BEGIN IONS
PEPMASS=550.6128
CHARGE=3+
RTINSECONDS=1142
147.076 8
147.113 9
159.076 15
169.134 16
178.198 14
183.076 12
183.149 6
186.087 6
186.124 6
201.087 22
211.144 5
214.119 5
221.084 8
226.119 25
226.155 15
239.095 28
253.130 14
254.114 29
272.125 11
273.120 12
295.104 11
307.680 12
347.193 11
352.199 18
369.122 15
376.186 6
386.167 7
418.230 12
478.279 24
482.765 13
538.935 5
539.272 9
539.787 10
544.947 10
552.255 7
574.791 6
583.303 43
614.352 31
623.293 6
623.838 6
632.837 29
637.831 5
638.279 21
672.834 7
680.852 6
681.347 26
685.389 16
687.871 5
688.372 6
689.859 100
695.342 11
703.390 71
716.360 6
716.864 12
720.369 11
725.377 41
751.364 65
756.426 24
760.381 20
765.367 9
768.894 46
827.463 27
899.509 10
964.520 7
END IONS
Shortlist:
1. [Acetyl]-ASANVSNHAAAPVAAEK | firm, 99%
Modifications: acetylation on the N-terminus
Molecular formula: C69H112N22O25
Matched intensity: 56%
Cleavages seen: 14 of 16
Ions assigned: 147.113 = y1, 159.076 = internal-SA, 183.076 = b2-H2O, 186.087 = internal-AN, 186.124 = internal-NV-CO, 201.087 = b2, 214.119 = internal-NV, 254.114 = b3-H2O, 272.125 = b3, 273.120 = internal-SAN, 307.680 = y6(2+), 347.193 = y3, 386.167 = b4, 418.230 = y4, 482.765 = y10(2+), 539.787 = y11(2+), 574.791 = y12-NH3(2+), 583.303 = y12(2+), 614.352 = y6, 632.837 = y13(2+), 680.852 = y14-H2O(2+), 681.347 = y14-NH3(2+), 685.389 = y7, 689.859 = y14(2+), 716.864 = y15-NH3(2+), 725.377 = y15(2+), 756.426 = y8, 760.381 = y16-NH3(2+), 768.894 = y16(2+), 827.463 = y9, 964.520 = y10
Probably mixed in: IPPEEGQPVPQPKPH [z=3] - 211.144 = b2, 253.130 = y2, 478.279 = y4, 703.390 = y6, 751.364 = b7, 899.509 = y8

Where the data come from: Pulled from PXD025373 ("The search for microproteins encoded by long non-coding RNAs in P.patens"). Sample species: Physcomitrium patens. Endogenous peptide extraction as described previously; LC-MS/MS on a Q Exactive HF. The sample: material: gametophore; extract: endogenous peptides. The peptides went into the measurement without being digested by a protease. Peptides were fragmented with HCD and the spectra were recorded on Q Exactive HF.